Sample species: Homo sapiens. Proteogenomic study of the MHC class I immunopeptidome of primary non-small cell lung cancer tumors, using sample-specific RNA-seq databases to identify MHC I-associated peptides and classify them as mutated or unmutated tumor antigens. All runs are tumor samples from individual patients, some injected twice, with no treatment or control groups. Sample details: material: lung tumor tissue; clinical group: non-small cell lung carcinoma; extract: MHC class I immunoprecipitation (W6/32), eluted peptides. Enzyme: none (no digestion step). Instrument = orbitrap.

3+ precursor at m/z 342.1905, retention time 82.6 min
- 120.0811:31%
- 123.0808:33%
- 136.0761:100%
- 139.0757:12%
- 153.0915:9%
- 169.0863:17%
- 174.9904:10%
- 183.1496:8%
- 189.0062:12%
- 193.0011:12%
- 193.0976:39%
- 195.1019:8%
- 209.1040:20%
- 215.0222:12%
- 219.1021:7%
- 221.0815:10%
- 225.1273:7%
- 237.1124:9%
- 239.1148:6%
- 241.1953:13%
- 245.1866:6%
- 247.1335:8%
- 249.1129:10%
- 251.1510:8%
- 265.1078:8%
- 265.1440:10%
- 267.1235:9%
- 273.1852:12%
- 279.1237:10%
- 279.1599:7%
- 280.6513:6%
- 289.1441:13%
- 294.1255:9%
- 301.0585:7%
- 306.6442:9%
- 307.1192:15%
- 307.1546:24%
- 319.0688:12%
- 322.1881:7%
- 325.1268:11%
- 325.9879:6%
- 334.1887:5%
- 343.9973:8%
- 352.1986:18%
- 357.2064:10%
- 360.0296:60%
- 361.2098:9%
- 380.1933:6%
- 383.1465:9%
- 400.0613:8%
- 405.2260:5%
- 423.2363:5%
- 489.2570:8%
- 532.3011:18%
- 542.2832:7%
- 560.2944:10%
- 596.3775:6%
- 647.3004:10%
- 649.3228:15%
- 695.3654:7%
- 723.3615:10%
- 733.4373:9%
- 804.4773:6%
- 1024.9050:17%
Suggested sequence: GYAHLTHLL
ID confidence: probable, 95%
Modified residues: none
Elemental formula: C48H73N13O12
Precursor error: -0.5 ppm
Protein match: Protein deacetylase HDAC6 (HDAC6, Q9UBN7)
Position in protein: 758-766
Taxon: Homo sapiens
Observed mass: 1023.550 Da
Order taken from the database: G1-Y2, L5-H7
Assigned peaks: immonium Y 136.0761, a2 193.0976, y6 733.4373, y5 596.3775, y2 245.1866, y7 804.4773